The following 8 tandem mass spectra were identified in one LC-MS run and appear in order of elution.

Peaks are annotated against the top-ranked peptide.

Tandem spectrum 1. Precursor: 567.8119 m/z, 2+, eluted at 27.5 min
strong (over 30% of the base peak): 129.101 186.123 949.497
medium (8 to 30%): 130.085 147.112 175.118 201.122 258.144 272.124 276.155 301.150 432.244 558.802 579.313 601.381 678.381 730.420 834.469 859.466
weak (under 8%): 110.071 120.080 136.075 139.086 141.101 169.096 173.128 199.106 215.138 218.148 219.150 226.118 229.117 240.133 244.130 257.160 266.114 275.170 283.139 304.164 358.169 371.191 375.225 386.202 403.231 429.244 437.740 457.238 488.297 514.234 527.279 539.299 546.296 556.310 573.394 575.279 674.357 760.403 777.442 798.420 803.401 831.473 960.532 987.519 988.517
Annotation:
* 129.101 = y1-H2O
* 949.497 = y9
* 186.123 = b2
* 678.381 = y6
* 579.313 = y5
* 834.469 = y8
* 147.112 = y1
* 859.466 = b9
* 258.144 = y2-H2O
* 432.244 = y4
* 130.085 = y1-NH3
* 276.155 = y2
* 301.150 = b3
* 272.124 = DGV internal
* 201.122 = VE-CO internal
* 558.802 = precursor-H2O++
* 283.139 = b3-H2O
* 831.473 = a9
* 988.517 = b10
* 169.096 = b2-NH3
* 429.244 = a5
* 371.191 = DGVV internal
* 457.238 = b5
* 777.442 = y7
* 556.310 = b6
* 120.080 = imm F
* 403.231 = GVVF internal
* 304.164 = VFG internal
* 229.117 = VE internal
* 375.225 = y3
* 539.299 = y10++
* 358.169 = b4
* 760.403 = b8
* 244.130 = KD internal
Top candidate: GKDGVVFGVEK
Assignment confidence: almost certain, 99%
Other possibilities: none close
Bond coverage: 10 of 10 | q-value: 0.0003 | Neutral mass: 1133.609 Da | Stretches of unproven order: none

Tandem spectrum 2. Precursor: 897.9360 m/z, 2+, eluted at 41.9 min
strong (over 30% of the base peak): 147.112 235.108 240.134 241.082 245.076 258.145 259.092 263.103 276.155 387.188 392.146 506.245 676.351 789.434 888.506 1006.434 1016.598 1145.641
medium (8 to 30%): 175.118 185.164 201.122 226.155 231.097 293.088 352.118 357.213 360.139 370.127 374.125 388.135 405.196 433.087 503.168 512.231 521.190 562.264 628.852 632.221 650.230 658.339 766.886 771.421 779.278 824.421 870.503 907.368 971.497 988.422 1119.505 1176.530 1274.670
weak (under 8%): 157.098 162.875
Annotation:
* 676.351 = y6
* 789.434 = y7
* 888.506 = y8
* 263.103 = b2
* 258.145 = y2-H2O
* 506.245 = y4
* 147.112 = y1
* 1006.434 = b8
* 276.155 = y2
* 387.188 = y3-H2O
* 259.092 = EE internal
* 1016.598 = y9
* 235.108 = a2
* 1145.641 = y10
* 392.146 = b3
* 245.076 = DE internal
* 241.082 = EE-H2O internal
* 1274.670 = y11
* 521.190 = b4
* 388.135 = EEE internal
* 231.097 = TE internal
* 779.278 = b6
* 405.196 = y3
* 650.230 = b5
* 988.422 = b8-H2O
* 771.421 = y7-H2O
* 658.339 = y6-H2O
* 360.139 = TEE internal
* 370.127 = EEE-H2O internal
* 632.221 = b5-H2O
* 1176.530 = b10
* 907.368 = b7
* 766.886 = y13++
* 870.503 = y8-H2O
* 357.213 = EKV internal
Top candidate: FDEEEEKVIGLTEEK
Assignment confidence: almost certain, 99%
Other possibilities: none close
Bond coverage: 13 of 14 | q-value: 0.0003 | Neutral mass: 1793.857 Da | Stretches of unproven order: F1-D2

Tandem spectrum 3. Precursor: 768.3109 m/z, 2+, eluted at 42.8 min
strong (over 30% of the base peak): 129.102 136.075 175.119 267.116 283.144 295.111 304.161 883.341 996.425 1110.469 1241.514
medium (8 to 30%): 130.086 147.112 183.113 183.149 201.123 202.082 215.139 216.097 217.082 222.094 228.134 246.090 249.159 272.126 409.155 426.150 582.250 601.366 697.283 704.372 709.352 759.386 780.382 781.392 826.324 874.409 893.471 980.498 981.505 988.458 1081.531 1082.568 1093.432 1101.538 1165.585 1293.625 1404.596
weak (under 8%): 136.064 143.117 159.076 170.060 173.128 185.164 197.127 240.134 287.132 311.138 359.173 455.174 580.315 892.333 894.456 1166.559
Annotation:
* 136.075 = imm Y
* 883.341 = y7
* 267.116 = a2
* 304.161 = y2
* 175.119 = y1
* 1110.469 = y9
* 1241.514 = y10
* 295.111 = b2
* 996.425 = y8
* 582.250 = y4
* 228.134 = NL internal
* 246.090 = MN internal
* 697.283 = y5
* 826.324 = y6
* 409.155 = YMN internal
* 1093.432 = y9-NH3
* 426.150 = b3
* 359.173 = MNL internal
* 287.132 = y2-NH3
Top candidate: MYMNLGEDYDER
Assignment confidence: almost certain, 99%
Other possibilities: none close
Bond coverage: 9 of 11 | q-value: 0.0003 | Neutral mass: 1534.607 Da | Stretches of unproven order: M1-Y2, Y9-D10

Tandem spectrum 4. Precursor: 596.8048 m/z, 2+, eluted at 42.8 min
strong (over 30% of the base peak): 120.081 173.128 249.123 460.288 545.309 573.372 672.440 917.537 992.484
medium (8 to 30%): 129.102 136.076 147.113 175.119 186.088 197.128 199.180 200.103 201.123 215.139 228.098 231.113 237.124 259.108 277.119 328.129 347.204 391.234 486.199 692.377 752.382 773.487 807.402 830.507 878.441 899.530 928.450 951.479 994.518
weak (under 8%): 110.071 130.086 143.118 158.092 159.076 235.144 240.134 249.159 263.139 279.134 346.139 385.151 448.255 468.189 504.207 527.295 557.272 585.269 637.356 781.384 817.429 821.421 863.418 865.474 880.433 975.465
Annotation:
* 173.128 = a2
* 545.309 = y5
* 992.484 = y9
* 120.081 = imm F
* 129.102 = y1-H2O
* 201.123 = b2
* 692.377 = y6
* 807.402 = y7
* 147.113 = y1
* 878.441 = y8
* 391.234 = y3
* 448.255 = y4
* 975.465 = y9-NH3
* 130.086 = y1-NH3
Top candidate: TVNADFPGPFK
Assignment confidence: almost certain, 99%
Other possibilities: none close
Bond coverage: 8 of 10 | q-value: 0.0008 | Neutral mass: 1191.595 Da | Stretches of unproven order: T1-V2, P9-F10

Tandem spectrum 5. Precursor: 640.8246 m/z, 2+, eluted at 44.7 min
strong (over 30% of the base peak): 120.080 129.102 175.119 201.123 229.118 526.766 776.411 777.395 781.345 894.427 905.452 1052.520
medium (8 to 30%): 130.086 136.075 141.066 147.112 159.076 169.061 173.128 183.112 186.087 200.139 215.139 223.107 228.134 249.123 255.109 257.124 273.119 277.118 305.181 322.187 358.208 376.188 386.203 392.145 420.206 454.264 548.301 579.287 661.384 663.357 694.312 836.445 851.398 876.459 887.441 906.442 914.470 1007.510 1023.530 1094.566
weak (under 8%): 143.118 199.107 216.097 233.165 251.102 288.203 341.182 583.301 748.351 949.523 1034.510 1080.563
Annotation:
* 201.123 = a2
* 120.080 = imm F
* 1052.520 = y9
* 905.452 = y8
* 776.411 = y7
* 229.118 = b2
* 526.766 = y9++
* 129.102 = y1-H2O
* 322.187 = y6-H2O++
* 147.112 = y1
* 661.384 = y6
* 887.441 = y8-H2O
* 392.145 = FED internal
* 305.181 = y3
* 420.206 = y4
* 277.118 = FE internal
* 548.301 = y5
* 249.123 = FE-CO internal
* 130.086 = y1-NH3
* 141.066 = GT-H2O internal
* 159.076 = GT internal
* 376.188 = b3
* 583.301 = y10++
* 1034.510 = y9-H2O
Top candidate: DLFEDLKDGTK
Assignment confidence: almost certain, 99%
Other possibilities: none close
Bond coverage: 9 of 10 | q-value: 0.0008 | Neutral mass: 1279.635 Da | Stretches of unproven order: G9-T10

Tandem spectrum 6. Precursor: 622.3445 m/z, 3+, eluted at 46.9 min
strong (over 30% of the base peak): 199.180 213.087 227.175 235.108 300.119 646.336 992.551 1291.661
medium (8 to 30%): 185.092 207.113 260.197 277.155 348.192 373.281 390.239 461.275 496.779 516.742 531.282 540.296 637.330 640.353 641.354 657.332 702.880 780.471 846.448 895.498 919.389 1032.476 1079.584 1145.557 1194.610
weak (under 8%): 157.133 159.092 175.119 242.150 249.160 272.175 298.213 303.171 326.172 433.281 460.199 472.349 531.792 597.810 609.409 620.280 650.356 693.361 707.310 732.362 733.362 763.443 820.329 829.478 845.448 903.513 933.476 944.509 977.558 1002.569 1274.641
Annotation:
* 199.180 = a2
* 646.336 = y12++
* 235.108 = YA internal
* 1291.661 = y12
* 992.551 = y9
* 227.175 = b2
* 213.087 = PD internal
* 300.119 = PDS internal
* 1079.584 = y10
* 348.192 = IYA internal
* 207.113 = YA-CO internal
* 540.296 = y10++
* 780.471 = y7
* 1194.610 = y11
* 496.779 = y9++
* 461.275 = b4
* 260.197 = y2
* 637.330 = y12-H2O++
* 390.239 = b3
* 702.880 = y13++
* 373.281 = y3
* 277.155 = IY internal
* 185.092 = SP internal
* 895.498 = y8
* 620.280 = PDGNHV internal
* 433.281 = a4
* 249.160 = IY-CO internal
* 1274.641 = y12-NH3
* 472.349 = y4
* 609.409 = y5
* 326.172 = LPD internal
* 597.810 = y11++
* 763.443 = y7-NH3
Top candidate: IIYALPDSPDGNHVLLK
Assignment confidence: almost certain, 99%
Other possibilities: none close
Bond coverage: 13 of 16 | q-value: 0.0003 | Neutral mass: 1864.012 Da | Stretches of unproven order: G11-N12, L16-K17

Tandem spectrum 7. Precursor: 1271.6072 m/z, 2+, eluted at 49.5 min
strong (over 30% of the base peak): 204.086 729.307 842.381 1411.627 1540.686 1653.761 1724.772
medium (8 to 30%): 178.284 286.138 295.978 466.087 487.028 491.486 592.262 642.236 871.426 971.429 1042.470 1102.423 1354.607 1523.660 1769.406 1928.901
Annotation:
* 1411.627 = y12
* 1540.686 = y13
* 1653.761 = y14
* 729.307 = y5
* 1724.772 = y15
* 842.381 = y6
* 1354.607 = y11
* 971.429 = y7
* 1928.901 = y17
* 1042.470 = y8
* 1523.660 = y13-NH3
* 592.262 = y4
* 286.138 = GID internal
* 871.426 = b10-H2O
Top candidate: GAGIDSLGFAIEGPSQAEIHC[+57.0215]QER
Assignment confidence: highly likely, 90%
Other possibilities: none close
Bond coverage: 11 of 23 | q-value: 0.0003 | Neutral mass: 2541.200 Da | Stretches of unproven order: G1-L7, G8-F9, P14-Q16, C21-R24

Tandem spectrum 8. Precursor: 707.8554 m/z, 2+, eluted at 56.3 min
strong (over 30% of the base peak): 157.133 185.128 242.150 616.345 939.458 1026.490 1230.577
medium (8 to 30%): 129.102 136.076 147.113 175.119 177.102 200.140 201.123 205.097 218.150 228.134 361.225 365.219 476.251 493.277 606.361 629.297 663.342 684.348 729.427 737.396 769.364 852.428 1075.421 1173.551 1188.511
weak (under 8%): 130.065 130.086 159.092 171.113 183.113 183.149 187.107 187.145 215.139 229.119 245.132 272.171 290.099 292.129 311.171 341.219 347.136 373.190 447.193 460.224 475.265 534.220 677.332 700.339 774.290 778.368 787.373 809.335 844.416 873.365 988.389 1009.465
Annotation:
* 157.133 = a2
* 1026.490 = y9
* 1230.577 = y11
* 242.150 = b3
* 185.128 = b2
* 939.458 = y8
* 177.102 = GF-CO internal
* 365.219 = y3
* 737.396 = y6
* 606.361 = y5
* 493.277 = y4
* 852.428 = y7
* 129.102 = y1-H2O
* 200.140 = y2-H2O
* 476.251 = b5
* 147.113 = y1
* 1173.551 = y10
* 205.097 = GF internal
* 201.123 = y2-NH3
* 218.150 = y2
* 475.265 = y4-H2O
* 290.099 = SSD internal
* 130.086 = y1-NH3
* 373.190 = MLQ internal
* 292.129 = GFS internal
* 171.113 = LG internal
* 447.193 = SDML internal
* 1009.465 = y9-NH3
* 245.132 = ML internal
Top candidate: ALGFSSDMLQFAK
Assignment confidence: almost certain, 99%
Other possibilities: none close
Bond coverage: 11 of 12 | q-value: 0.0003 | Neutral mass: 1413.696 Da | Stretches of unproven order: A1-L2

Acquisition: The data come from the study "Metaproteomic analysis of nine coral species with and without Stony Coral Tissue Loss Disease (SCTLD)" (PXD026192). Experimental condition: organism: Dichocoenia stokesii; material: coral nubbin (tissue with skeleton). Protease for the digest: trypsin. The data come from Orbitrap Fusion Lumos.